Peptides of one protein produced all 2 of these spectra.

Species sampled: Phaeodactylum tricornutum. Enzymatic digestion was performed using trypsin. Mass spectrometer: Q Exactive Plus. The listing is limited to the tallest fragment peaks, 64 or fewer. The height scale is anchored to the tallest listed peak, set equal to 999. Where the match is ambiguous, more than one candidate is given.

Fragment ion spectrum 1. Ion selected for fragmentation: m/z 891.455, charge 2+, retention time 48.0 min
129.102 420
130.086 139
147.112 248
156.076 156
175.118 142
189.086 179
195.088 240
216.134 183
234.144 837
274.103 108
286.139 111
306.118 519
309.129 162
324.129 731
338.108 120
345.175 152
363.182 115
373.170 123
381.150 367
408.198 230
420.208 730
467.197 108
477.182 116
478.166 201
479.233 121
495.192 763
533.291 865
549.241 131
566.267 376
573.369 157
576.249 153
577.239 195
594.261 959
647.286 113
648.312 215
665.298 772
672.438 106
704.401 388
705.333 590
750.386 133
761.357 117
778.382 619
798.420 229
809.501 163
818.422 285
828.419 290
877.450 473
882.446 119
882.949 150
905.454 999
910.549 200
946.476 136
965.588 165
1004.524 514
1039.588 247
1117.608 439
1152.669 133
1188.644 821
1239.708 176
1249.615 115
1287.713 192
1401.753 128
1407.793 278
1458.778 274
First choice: ADHGNVALVSLGDLGESK
ID confidence: high
Fragment ions: 129.10 y1-18; 130.09 y1-17; 147.11 y1; 195.09 internal HG; 216.13 y2-18; 234.14 y2; 274.10 internal GES; 286.14 internal LGD; 306.12 b3-18; 309.13 internal HGN; 324.13 b3; 345.18 y3-18; 363.18 y3; 373.17 internal SLGD; 381.15 b4; 408.20 internal HGNV; 420.21 y4; 467.20 a5; 477.18 b5-18; 478.17 b5-17; 495.19 b5; 533.29 y5; 566.27 a6; 576.25 b6-18; 577.24 b6-17; 594.26 b6; 647.29 b7-18; 648.31 y6; 665.30 b7; 705.33 y7; 750.39 a8; 761.36 b8-17; 778.38 b8; 798.42 y16^2+; 818.42 y8; 877.45 b9; 882.45 prec-18^2+; 882.95 prec-18^2+ isotope; 905.45 y9; 946.48 b10-18; 1004.52 y10; 1117.61 y11; 1188.64 y12; 1249.62 b13; 1287.71 y13; 1401.75 y14; 1458.78 y15

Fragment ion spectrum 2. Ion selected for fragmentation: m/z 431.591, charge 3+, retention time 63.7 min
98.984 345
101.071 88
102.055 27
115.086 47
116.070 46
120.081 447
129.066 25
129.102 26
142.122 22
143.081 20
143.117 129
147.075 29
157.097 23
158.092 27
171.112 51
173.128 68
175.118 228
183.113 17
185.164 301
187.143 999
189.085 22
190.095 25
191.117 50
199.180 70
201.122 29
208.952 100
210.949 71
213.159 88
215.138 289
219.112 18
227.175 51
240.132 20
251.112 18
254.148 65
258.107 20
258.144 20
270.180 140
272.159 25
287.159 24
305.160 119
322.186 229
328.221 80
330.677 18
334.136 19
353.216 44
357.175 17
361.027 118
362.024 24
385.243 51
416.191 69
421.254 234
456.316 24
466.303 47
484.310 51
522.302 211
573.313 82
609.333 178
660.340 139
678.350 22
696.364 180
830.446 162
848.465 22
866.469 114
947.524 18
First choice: TLLVGLSSTVFR
ID confidence: high
Fragment ions: 120.08 imm F; 129.10 internal VG-28; 143.12 internal GL-28; 157.10 internal VG; 158.09 y1-17; 171.11 internal GL; 173.13 internal LS-28; 175.12 y1; 183.11 internal LS-18; 185.16 internal LV-28; 187.14 a2; 189.09 internal ST; 199.18 internal LL-28; 201.12 internal LS; 213.16 internal LV; 215.14 b2; 227.18 internal LL; 240.13 internal GLS-18; 258.14 internal GLS; 270.18 internal LVG; 305.16 y2-17; 322.19 y2; 328.22 b3; 421.25 y3; 456.32 a5; 466.30 b5-18; 484.31 b5; 522.30 y4; 609.33 y5; 678.35 y6-18; 696.36 y6; 848.47 y8-18; 866.47 y8; 947.52 y9-18

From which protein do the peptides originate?
Calcineurin-like phosphoesterase domain-containing protein (PTTT1_LOCUS41649, A0A8J9SC46).

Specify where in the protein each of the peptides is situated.
ADHGNVALVSLGDLGESK (74-91), TLLVGLSSTVFR (167-178).

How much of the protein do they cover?
30/273 residues (11%).